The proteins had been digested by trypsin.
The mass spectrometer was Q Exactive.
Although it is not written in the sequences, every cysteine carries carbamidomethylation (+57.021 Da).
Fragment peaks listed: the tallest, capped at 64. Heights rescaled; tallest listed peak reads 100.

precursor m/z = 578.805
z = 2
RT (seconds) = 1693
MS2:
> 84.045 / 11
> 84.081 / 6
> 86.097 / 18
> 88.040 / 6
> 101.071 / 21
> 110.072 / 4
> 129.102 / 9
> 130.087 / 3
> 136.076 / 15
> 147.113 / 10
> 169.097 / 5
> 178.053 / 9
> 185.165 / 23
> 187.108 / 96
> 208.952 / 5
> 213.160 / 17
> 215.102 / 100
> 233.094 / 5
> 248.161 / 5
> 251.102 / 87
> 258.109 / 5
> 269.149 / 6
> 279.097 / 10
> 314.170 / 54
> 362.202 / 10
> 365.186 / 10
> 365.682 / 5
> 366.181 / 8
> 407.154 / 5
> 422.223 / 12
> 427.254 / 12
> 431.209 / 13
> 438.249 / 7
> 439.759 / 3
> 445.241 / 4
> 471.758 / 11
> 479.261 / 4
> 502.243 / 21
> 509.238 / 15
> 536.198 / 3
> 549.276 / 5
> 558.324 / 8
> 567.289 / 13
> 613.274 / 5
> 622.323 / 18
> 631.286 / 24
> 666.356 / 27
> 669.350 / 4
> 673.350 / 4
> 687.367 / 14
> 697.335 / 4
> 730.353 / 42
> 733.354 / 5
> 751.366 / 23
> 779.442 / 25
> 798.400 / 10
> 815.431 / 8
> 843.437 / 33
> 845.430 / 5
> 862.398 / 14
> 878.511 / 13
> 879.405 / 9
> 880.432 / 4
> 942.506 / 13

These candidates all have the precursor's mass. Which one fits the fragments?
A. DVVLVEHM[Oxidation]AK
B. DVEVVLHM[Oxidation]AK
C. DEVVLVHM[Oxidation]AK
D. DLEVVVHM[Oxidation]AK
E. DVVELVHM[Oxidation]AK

Candidate A: DVVLVEHM[Oxidation]AK.

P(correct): 99%
Fragment assignments:
147.113: y1
365.186: y3
502.243: y4
631.286: y5
730.353: y6
365.682: y6^2
843.437: y7
422.223: y7^2
942.506: y8
471.758: y8^2
215.102: b2
314.170: b3
427.254: b4
129.102: y1-H2O
130.087: y1-NH3
438.249: y4-CH4SO
567.289: y5-CH4SO
613.274: y5-H2O
666.356: y6-CH4SO
779.442: y7-CH4SO
878.511: y8-CH4SO
439.759: y8-CH4SO^2
88.040: a1
187.108: a2
185.165: VL-CO internal
213.160: VL internal
479.261: LVEH internal
84.045: imm E-H2O
84.081: imm K-NH3
86.097: imm L/I
110.072: imm H
Probably mixed in: DYQELM[Oxidation]NTK/2 at m/z 579.26, with y2 248.161, b2 279.097, y3 362.202, b3 407.154, y4 509.238, b4 536.198, y5 622.323, y6 751.366